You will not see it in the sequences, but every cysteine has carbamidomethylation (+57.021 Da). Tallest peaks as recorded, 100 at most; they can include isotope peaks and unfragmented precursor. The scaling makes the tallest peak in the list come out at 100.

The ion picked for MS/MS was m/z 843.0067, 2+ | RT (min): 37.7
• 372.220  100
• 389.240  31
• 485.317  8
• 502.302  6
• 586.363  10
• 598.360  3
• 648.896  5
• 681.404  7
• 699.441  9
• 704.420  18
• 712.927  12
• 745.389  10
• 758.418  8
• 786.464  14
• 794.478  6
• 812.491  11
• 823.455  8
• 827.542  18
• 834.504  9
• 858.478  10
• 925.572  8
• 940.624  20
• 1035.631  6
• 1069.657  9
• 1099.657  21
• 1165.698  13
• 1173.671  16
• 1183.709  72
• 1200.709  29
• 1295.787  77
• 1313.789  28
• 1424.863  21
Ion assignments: 372.220 y3, 485.317 y4, 586.363 y5, 699.441 y6, 827.542 y7, 940.624 y8, 1069.657 y9, 1183.709 y10, 648.896 y11^2, 1424.863 y12, 712.927 y12^2, 786.464 y13^2, 502.302 b4, 745.389 b6, 858.478 b7, 1099.657 b9, 1200.709 b10, 1313.789 b11, 1165.698 y10-18, 704.420 y12-17^2, 1295.787 b11-18, 834.504 precursor-17^2
Possible peptides:
  LFQLNELKLTIPQK - 99%
PTMs: none
Theoretical neutral mass: 1683.9923 Da
Mass error: +3.9 ppm
Share of listed intensity explained: 83%
Cleavages seen: 11 of 13
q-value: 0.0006
Neutral mass: 1683.999 Da
Residues the ladder does not order: P12-K14

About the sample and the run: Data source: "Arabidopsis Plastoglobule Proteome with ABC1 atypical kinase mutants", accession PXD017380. Species of origin: Arabidopsis thaliana. Conditions of this sample: strain: Col-0; time: 2.5 weeks growth; medium: soil, 16 hour photoperiod. Proteins were subjected to digestion with trypsin. MS instrument: Q Exactive.